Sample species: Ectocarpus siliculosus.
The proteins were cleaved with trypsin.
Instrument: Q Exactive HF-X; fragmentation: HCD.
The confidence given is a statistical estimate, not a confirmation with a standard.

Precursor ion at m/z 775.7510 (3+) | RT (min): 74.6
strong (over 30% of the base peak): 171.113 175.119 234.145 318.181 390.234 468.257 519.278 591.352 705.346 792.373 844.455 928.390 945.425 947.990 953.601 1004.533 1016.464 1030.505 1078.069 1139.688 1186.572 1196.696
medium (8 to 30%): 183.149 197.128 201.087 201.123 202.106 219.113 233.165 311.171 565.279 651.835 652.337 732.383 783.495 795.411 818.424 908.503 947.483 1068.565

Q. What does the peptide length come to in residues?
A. Residues: 22.

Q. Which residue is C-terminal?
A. Lysine, symbol K.

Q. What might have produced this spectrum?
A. AVFIGRPVLWGLAH[Oxidation]SGEEGVSK, probability 90%

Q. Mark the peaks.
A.
- y2, 234.145
- y4, 390.234
- y5, 519.278
- y7, 705.346
- y8, 792.373
- y9, 945.425
- y10, 1016.464
- y11^2+, 565.279
- y12, 1186.572
- y18^2+, 947.990
- y19^2+, 1004.533
- y20^2+, 1078.069
- b2, 171.113
- b3, 318.181
- b9, 953.601
- b11, 1196.696
- internal-PV, 197.128